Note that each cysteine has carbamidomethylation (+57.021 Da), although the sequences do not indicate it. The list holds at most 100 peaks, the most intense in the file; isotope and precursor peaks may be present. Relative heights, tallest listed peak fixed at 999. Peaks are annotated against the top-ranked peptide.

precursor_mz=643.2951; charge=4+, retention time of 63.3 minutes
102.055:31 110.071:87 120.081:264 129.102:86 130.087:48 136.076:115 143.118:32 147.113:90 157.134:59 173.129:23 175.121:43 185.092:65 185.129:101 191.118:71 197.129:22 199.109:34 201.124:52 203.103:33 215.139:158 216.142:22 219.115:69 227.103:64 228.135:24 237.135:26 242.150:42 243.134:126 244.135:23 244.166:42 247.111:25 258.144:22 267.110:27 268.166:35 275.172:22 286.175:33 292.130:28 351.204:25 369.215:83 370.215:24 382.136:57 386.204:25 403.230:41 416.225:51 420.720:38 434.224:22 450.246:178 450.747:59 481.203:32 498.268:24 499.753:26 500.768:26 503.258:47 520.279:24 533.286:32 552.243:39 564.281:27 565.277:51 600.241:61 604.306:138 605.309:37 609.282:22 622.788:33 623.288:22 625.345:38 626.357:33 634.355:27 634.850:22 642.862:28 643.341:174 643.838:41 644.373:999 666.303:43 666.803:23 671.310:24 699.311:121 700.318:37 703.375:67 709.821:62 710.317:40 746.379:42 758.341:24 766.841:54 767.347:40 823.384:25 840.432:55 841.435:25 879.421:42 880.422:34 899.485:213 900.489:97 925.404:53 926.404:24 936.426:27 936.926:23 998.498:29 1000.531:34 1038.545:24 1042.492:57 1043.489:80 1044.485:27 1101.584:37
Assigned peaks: y1 +R = 175.121; y4 +PSG = 416.225; y5 +S = 503.258; y6 +T = 604.306; y7 +V = 703.375; y8 +H = 840.432; y8++ = 420.720; y10 +SA = 998.498; y10++ = 499.753; y11++ +M = 565.277; y12++ +D = 622.788; y13++ +S = 666.303; y14++ +S = 709.821; y15++ +N = 766.841; y16++ +I = 823.384; y18++ +PE = 936.426; b2 +FA = 219.115; b5 +DEH = 600.241; b6 +V = 699.311; b8 +PE = 925.404; a2 = 191.118; a6 = 671.310; internal-DEH = 382.136; internal-DEHV = 481.203; Imm-E = 102.055; Imm-H = 110.071; Imm-F = 120.081; y6 M+1 = 605.309; y12++ M+1 = 623.288; y13++ M+1 = 666.803; b6 M+1 = 700.318; y14++ M+1 = 710.317; y15++ M+1 = 767.347; y8 M+1 = 841.435; b8 M+1 = 926.404; y18++ M+1 = 936.926
Ranking:
- FADEHVPEINSSDMSAHVTSPSGR 99%
Theoretical neutral mass: 2569.1503 Da; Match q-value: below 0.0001; Precursor neutral mass: 2569.151 Da

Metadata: The study's record names Homo sapiens and Mus musculus. Enzyme: trypsin. Acquired on Q Exactive with HCD.